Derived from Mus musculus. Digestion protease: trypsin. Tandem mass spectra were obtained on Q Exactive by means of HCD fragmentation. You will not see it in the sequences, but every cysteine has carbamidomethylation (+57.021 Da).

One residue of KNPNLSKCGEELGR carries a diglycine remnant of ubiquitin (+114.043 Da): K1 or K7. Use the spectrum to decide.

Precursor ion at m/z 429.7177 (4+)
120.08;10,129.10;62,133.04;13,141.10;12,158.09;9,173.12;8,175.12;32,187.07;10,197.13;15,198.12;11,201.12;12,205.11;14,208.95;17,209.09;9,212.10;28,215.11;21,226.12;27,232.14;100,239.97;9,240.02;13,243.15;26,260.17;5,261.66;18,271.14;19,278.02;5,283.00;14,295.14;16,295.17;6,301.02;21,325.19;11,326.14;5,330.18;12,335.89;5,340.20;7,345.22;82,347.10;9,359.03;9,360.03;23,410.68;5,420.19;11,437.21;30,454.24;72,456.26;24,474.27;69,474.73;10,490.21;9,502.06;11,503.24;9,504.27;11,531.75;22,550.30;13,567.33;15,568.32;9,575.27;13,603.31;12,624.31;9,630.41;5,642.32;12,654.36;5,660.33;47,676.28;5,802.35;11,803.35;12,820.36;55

Judged by b2 at 243.15, y8²⁺ at 531.75 and y9²⁺ at 575.27, the fit is to K7 and not to K1. Assigned site K7: KNPNLSK[GG]CGEELGR.

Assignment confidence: almost certain
Labelled peaks: y2 at 232.14, y3 at 345.22, b4 at 454.24, y4 at 474.27, y7 at 820.36, y6 at 660.33, y1 at 175.12, b4-NH3 at 437.21, int. NP at 212.10, b2-NH3 at 226.12, b2 at 243.15, y4-H2O at 456.26, y8²⁺ at 531.75, y2-NH3 at 215.11, imm. C(cam) at 133.04, y9²⁺ at 575.27, b5-NH3 at 550.30, y5 at 603.31, int. SK[GG] at 330.18, y6-H2O at 642.32, int. LS at 201.12, int. PNL at 325.19, y7-H2O at 802.35, int. GE at 187.07, int. SK[GG]C at 490.21, int. CGE at 347.10, y1-NH3 at 158.09, y3²⁺ at 173.12, b3 at 340.20, int. NPN at 326.14, y7²⁺ at 410.68, b6 at 654.36